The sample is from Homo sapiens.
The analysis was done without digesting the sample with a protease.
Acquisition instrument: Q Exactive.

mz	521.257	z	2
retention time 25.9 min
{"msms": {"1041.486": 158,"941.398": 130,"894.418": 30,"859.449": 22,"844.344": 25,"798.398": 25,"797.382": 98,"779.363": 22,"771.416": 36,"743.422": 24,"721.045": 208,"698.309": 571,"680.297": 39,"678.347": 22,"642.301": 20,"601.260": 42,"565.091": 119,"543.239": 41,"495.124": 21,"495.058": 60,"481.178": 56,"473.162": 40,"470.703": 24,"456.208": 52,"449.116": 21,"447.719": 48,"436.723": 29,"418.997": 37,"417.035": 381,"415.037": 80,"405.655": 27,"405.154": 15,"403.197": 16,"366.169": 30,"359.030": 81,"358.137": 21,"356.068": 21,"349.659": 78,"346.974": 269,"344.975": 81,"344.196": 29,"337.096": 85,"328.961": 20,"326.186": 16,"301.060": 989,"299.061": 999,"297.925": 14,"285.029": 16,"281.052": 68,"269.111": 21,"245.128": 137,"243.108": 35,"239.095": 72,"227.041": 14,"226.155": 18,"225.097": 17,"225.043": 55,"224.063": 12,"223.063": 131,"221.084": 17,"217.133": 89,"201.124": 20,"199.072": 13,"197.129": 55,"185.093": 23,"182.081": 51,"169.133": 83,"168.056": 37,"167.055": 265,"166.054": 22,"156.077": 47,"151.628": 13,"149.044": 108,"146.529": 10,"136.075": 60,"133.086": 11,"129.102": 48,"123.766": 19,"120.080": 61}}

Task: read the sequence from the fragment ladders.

Precursor at m/z 521.257 and 2+, hence neutral mass 1040.499 Da.

Reading from the C-terminal end, the y series starts at water plus a proton (19.018):
y1 156.077: +137.059 = H
y2 243.108: +87.031 = S
y3 358.137: +115.029 = D
y4 473.162: +115.025 = D
y5 601.260: +128.098 = K
y6 698.309: +97.049 = P
y7 797.382: +99.073 = V
y8 894.418: +97.036 = P
The last y ion falls 147.09 short of MH+, which corresponds to F

Starting from a proton (1.007), the b series reads from the N-terminus:
b2 245.128: +244.121 = maybe F + P, or L/I + M; order not shown
b3 344.196: +99.068 = V

Peptide matched to the spectrum: FPVPKDDSH, computed mass 1040.493 Da.

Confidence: near certain
Ion assignments: 156.077 is y(1), 243.108 is y(2), 358.137 is y(3), 473.162 is y(4), 601.260 is y(5), 698.309 is y(6), 349.659 is y(6)^2, 797.382 is y(7), 894.418 is y(8), 447.719 is y(8)^2, 245.128 is b(2), 344.196 is b(3), 225.097 is y(2)-H2O, 680.297 is y(6)-H2O, 779.363 is y(7)-H2O, 326.186 is b(3)-H2O, 217.133 is a(2), 456.208 is internal PKDD, 543.239 is internal PKDDS, 120.080 is F immonium